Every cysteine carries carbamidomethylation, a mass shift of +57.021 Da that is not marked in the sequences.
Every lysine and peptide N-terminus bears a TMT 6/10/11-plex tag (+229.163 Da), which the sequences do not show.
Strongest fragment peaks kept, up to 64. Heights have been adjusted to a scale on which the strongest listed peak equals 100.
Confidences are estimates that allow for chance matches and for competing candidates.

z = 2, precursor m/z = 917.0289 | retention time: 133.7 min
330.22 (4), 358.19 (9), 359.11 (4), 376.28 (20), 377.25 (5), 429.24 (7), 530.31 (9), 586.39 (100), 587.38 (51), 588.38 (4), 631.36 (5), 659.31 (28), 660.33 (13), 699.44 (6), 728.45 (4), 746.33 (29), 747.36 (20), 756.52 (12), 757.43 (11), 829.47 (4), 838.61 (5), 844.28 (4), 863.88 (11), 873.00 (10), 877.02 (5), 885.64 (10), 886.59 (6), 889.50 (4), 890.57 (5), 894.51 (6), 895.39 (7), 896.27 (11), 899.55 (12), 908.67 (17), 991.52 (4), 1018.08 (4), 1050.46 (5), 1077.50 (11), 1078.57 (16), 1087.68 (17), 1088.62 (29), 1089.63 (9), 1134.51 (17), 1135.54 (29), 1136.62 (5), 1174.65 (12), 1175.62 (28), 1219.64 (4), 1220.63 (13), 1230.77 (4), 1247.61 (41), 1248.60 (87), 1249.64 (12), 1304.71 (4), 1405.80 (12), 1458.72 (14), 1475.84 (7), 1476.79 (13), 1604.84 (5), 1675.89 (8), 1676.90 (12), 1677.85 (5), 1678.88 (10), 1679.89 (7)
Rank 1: QATESPAYGIPLK
Certainty: almost certain
Other candidates: none
Elemental formula: C78[13C]8H139N17[15N]2O24; Error: -0.9 ppm; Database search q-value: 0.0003; Protein: Receptor expression-enhancing protein 3 (Reep3, Q99KK1); Position in protein: 182-194; Protein's organism: Mus musculus; Measured neutral mass: 1832.043 Da
Ions assigned: 376.28 is y(1), 586.39 is y(3), 699.44 is y(4), 756.52 is y(5), 1087.68 is y(8), 1174.65 is y(9), 1475.84 is y(12), 358.19 is b(1), 429.24 is b(2), 530.31 is b(3), 659.31 is b(4), 746.33 is b(5), 1077.50 is b(8), 1134.51 is b(9), 1247.61 is b(10), 1458.72 is y(12)-NH3, 728.45 is b(5)-H2O, 330.22 is a(1), 631.36 is a(4), 1219.64 is a(10), 377.25 is y(1) M+1, 587.38 is y(3) M+1, 660.33 is b(4) M+1

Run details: This one is from Mus musculus. Enzyme used for proteolysis: trypsin. How were the spectra acquired? On Orbitrap Fusion Lumos, using CID. The fragment scans are low resolution (about ±0.5 m/z).